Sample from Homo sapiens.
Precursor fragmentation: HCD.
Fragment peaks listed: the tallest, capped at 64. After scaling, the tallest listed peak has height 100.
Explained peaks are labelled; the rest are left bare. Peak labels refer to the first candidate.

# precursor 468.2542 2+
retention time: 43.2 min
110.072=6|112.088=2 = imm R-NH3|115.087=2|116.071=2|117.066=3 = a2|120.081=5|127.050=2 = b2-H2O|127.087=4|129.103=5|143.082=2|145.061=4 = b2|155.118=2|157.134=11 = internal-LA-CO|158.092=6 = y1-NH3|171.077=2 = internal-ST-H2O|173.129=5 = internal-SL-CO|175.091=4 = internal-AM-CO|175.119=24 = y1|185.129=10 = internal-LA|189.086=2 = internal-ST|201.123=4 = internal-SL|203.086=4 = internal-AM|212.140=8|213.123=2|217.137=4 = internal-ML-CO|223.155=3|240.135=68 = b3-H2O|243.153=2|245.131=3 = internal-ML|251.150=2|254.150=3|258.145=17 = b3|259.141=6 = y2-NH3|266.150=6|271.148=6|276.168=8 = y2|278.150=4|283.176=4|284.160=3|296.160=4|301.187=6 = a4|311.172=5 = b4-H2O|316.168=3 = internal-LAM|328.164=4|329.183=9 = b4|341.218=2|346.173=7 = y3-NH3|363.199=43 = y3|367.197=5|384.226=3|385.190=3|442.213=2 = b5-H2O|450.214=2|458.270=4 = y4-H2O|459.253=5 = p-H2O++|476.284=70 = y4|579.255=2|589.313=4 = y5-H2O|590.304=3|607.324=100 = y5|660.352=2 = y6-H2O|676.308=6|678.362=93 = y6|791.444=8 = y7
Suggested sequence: GSLAMLSTR
Certainty: 99%
Modified residues: none
Monoisotopic mass: 934.4906 Da
Intensity explained: 84%
Bond coverage: 7 of 8
Protein's organism: Homo sapiens
Order not fixed by the main ion series: G1-S2